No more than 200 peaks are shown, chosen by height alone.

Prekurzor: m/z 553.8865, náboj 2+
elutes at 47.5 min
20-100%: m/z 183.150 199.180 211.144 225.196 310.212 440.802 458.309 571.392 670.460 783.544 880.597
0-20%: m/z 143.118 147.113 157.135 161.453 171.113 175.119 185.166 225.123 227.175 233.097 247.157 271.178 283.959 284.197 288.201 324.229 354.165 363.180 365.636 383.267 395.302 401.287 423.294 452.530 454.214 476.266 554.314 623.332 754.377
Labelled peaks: 143.118 -> internal IG-28; 171.113 -> internal IG; 175.119 -> y1; 183.150 -> internal LP-28; 199.180 -> a2; 211.144 -> internal LP; 227.175 -> b2; 271.178 -> y2-17; 284.197 -> internal IGL; 288.201 -> y2; 310.212 -> internal PLV; 324.229 -> b3; 383.267 -> internal LVIG; 401.287 -> y3; 423.294 -> internal LPLV; 440.802 -> y8^2; 458.309 -> y4; 571.392 -> y5; 670.460 -> y6; 783.544 -> y7; 880.597 -> y8
Top hit: LLPLVIGLLR
Estimated confidence: 99%
Modifications: none
Monoisotopic mass: 1105.7587 Da
Precursor error: -0.2 ppm
Cleavages seen: 8 of 9
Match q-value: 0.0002
Order not fixed by the main ion series: none

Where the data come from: The specimen is from Arabidopsis thaliana. The sample: strain: PSB-D; material: cell suspension culture. The sample was digested using trypsin. Instrument of acquisition: Q Exactive.